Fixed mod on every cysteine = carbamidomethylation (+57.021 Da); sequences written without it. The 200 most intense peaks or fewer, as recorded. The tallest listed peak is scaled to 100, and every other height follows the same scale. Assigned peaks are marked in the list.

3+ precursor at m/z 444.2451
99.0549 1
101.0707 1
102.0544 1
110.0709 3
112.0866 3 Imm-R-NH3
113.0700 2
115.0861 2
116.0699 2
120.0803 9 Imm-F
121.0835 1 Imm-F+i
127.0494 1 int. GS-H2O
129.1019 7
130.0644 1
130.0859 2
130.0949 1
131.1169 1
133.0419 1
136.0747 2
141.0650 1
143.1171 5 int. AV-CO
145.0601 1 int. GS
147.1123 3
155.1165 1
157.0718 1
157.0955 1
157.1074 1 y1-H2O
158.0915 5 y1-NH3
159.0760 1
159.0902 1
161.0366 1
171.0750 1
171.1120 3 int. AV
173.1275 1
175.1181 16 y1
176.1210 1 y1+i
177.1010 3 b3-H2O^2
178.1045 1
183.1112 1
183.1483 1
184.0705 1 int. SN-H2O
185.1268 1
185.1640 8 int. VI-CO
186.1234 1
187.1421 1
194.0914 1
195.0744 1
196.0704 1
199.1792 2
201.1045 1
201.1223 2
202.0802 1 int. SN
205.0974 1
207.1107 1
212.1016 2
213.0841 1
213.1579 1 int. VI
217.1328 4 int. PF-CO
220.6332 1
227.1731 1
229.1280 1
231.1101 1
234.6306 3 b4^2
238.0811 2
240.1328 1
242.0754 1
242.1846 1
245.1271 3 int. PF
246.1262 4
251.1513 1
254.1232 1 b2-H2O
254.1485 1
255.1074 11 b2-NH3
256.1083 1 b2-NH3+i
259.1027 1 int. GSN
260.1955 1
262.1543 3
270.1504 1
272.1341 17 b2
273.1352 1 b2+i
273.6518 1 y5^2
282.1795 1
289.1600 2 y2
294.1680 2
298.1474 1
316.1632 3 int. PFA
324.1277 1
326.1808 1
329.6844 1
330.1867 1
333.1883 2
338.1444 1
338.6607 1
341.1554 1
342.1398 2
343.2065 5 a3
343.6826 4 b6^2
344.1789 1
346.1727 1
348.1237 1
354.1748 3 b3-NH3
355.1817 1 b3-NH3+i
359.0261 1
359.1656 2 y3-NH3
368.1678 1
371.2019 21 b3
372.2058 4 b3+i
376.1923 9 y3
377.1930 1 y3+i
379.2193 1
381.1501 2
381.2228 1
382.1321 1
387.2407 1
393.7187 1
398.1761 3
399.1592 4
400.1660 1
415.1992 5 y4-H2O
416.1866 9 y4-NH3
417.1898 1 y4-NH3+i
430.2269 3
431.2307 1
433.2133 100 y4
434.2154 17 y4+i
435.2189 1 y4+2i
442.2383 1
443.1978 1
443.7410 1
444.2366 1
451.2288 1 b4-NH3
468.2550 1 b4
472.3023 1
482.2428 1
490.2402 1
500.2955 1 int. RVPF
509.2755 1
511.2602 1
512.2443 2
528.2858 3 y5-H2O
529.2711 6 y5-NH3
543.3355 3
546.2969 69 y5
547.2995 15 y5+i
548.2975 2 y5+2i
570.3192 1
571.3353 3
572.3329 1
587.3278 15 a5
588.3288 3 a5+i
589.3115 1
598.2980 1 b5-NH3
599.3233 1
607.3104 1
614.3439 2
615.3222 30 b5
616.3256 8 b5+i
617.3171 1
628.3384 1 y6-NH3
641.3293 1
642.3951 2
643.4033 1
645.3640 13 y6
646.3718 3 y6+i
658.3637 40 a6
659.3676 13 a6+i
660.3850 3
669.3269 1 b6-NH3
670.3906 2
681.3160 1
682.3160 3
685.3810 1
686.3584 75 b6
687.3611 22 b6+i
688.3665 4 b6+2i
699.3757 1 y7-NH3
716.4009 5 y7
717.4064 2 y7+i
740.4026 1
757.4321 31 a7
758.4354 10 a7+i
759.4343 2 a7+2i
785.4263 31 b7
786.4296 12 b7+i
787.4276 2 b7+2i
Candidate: DRVPFAVIGSNR
Confidence in the match: confident
Explained intensity: 85% | Cleavages seen: 10 of 11 | From protein: SEPT7 (MEDL_45425, A0A8S3TVI5) | Residues: 433-444 | Stretches of unproven order: D1-R2

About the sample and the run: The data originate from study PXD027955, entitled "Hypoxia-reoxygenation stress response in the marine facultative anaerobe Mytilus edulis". The analysed material came from Mytilus edulis. Conditions of this sample: material: digestive gland mitochondria; extract: phosphoprotein enrichment; treatment: hypoxia-reoxygenation (10 min anoxia, 15 min reoxygenation). The peptides result from digestion with trypsin. Instrument of acquisition: Q Exactive.